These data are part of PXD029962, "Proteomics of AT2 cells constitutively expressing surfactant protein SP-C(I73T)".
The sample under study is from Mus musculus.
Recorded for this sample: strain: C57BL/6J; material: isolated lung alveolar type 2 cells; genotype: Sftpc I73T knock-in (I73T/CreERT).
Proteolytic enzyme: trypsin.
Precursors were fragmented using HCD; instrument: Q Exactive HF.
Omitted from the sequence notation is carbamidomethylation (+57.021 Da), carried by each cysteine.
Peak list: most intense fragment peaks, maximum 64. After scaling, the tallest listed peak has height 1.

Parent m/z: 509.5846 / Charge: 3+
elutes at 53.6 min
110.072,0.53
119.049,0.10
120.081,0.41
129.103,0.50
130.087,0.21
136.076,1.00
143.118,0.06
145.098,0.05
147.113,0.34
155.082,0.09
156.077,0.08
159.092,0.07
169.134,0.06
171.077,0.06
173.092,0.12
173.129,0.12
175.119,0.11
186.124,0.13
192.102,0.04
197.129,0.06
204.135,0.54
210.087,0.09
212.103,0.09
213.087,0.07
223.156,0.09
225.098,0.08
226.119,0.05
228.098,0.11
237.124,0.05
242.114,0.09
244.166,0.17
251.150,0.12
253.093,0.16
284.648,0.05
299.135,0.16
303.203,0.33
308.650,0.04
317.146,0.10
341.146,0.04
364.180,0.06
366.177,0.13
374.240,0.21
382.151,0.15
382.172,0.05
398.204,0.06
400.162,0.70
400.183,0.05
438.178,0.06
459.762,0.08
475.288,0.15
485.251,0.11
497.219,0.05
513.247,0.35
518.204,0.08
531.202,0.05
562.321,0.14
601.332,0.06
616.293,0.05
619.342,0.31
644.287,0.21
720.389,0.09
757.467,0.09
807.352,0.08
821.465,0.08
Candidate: FDHIMYTGSTAVGK
Certainty: high, 99%
PTMs: none | Error: +5.5 ppm | Explained intensity: 76% | Cleavages seen: 11 of 13 | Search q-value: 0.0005 | Protein match: Aldehyde dehydrogenase, dimeric NADP-preferring (Aldh3a1, P47739) | Position in protein: 181-194 | Taxon: Mus musculus | Order taken from the database: F1-H3
Fragment ions:
110.072 → Imm-H
120.081 → Imm-F
129.103 → y1-H2O
130.087 → y1-NH3
136.076 → Imm-Y
145.098 → int(TA-CO)
147.113 → y1
155.082 → int(TA-H2O)
173.092 → int(TA)
186.124 → y2-H2O
204.135 → y2
223.156 → int(HI-CO)
225.098 → int(DH-CO)
251.150 → int(HI)
253.093 → int(DH)
303.203 → y3
317.146 → int(GSTA)
366.177 → int(DHI)
374.240 → y4
382.151 → b3-H2O
400.162 → b3
475.288 → y5
485.251 → a4
497.219 → int(DHIM)
513.247 → b4
562.321 → y6
601.332 → y7-H2O
616.293 → a5
619.342 → y7
644.287 → b5
720.389 → y8
807.352 → b6